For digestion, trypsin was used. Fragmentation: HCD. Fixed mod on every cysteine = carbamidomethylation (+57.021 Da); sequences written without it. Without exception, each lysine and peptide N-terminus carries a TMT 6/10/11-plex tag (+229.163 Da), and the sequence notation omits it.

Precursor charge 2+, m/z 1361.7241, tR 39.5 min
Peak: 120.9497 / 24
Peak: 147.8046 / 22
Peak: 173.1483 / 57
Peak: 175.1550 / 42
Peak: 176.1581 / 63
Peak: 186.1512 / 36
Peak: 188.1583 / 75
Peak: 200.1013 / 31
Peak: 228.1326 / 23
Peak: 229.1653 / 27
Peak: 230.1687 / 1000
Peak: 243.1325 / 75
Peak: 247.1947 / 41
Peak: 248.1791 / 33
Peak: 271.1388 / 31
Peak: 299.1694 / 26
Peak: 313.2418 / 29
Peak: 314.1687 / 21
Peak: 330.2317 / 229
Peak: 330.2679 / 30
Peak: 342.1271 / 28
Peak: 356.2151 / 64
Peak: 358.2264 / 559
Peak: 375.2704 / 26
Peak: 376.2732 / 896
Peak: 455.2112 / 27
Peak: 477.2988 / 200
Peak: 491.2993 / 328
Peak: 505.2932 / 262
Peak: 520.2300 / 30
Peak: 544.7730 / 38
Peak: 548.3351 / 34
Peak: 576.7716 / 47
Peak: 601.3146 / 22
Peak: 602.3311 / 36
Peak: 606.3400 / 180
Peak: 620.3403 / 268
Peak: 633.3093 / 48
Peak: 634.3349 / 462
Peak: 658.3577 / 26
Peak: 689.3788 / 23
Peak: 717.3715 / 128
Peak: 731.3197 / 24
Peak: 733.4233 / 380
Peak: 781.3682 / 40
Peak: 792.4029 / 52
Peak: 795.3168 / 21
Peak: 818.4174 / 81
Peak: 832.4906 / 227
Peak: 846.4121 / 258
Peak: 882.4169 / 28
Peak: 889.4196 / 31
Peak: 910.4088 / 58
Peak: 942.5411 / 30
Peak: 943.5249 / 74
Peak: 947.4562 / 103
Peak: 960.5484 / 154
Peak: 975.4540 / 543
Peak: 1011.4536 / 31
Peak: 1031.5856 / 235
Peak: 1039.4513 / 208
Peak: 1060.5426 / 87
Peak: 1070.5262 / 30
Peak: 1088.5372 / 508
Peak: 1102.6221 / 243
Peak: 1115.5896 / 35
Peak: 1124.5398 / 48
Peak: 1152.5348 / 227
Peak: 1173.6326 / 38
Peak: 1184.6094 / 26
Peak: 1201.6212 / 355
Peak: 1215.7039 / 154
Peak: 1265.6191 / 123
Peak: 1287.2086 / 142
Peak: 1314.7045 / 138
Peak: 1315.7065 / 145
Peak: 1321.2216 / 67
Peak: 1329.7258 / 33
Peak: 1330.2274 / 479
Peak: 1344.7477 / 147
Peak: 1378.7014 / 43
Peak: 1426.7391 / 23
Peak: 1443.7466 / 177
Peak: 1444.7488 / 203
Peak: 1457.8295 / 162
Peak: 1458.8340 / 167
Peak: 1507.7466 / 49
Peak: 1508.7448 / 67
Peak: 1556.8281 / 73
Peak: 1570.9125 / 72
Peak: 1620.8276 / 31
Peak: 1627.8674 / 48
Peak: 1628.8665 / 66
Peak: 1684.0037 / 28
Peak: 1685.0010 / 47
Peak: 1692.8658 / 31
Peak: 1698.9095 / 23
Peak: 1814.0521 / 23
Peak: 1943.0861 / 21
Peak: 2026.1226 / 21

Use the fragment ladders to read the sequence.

The precursor m/z of 1361.7241 at charge 2+ translates to a neutral mass of 2721.434 Da.

Take water plus a proton (19.018) as the start and read the y series from the C-terminus:
y1 376.2732: +357.2554 = K(+229.16)
y2 491.2993: +115.0261 = D
y3 620.3403: +129.0410 = E
y4 733.4233: +113.0830 = L/I
y5 832.4906: +99.0673 = V
y6 960.5484: +128.0578 = Q
y7 1031.5856: +71.0372 = A
y8 1102.6221: +71.0365 = A
y9 1215.7039: +113.0818 = L/I
y10 1344.7477: +129.0438 = E
y11 1457.8295: +113.0818 = L/I
y12 1570.9125: +113.0830 = L/I
y13 1684.0037: +113.0912 = L/I
Going from the last y ion to the whole peptide (MH+): 1038.44 = a stretch that the mass alone does not identify

The b ions, taken from the N-terminus, build up from a proton (1.007):
b1 358.2264: +357.2191 = Q with the terminal +229.16
b2 505.2932: +147.0668 = F
b3 634.3349: +129.0417 = E
b4 781.3682: +147.0333 = M(+15.99)
b5 910.4088: +129.0406 = E
b6 1039.4513: +129.0425 = E
b7 1152.5348: +113.0835 = L/I
b8 1265.6191: +113.0843 = L/I
b9 1378.7014: +113.0823 = L/I
b10 1507.7466: +129.0452 = E
b11 1620.8276: +113.0810 = L/I

It matches QFEM(ox)EELILELAAQVLEDK, which is 2721.455 Da by calculation. The ladders do not distinguish L from I.

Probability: 99%
Peak identities: {"AQ internal": 200.10, "QV internal": 228.13, "tag ion": 230.17, "EL internal": 243.13, "AAQ internal": 271.14, "AQV internal": 299.17, "ELA internal": 314.17, "a1": 330.23, "ELI internal": 356.22, "b1": 358.23, "y1": 376.27, "a2": 477.30, "y2": 491.30, "b2": 505.29, "y3-H2O": 602.33, "a3": 606.34, "y3": 620.34, "b3": 634.33, "b4-CH4SO": 717.37, "y4": 733.42, "b4": 781.37, "y5": 832.49, "b5-CH4SO": 846.41, "a5": 882.42, "b5": 910.41, "y6-H2O": 942.54, "y6-NH3": 943.52, "y6": 960.55, "b6-CH4SO": 975.45, "a6": 1011.45, "y7": 1031.59, "b6": 1039.45, "b7-CH4SO": 1088.54, "y8": 1102.62, "a7": 1124.54, "b7": 1152.53, "b8-CH4SO": 1201.62, "y9": 1215.70, "b8": 1265.62, "b9-CH4SO": 1314.70, "b9-CH4SO 13C": 1315.71, "parent-CH4SO²⁺": 1329.73, "y10": 1344.75, "b9": 1378.70, "b10-CH4SO": 1443.75, "b10-CH4SO 13C": 1444.75, "y11": 1457.83, "y11 13C": 1458.83, "b10": 1507.75, "b10 13C": 1508.74, "b11-CH4SO": 1556.83, "y12": 1570.91, "b11": 1620.83, "b12-CH4SO": 1627.87, "b12-CH4SO 13C": 1628.87, "y13": 1684.00, "y13 13C": 1685.00, "b13-CH4SO": 1698.91}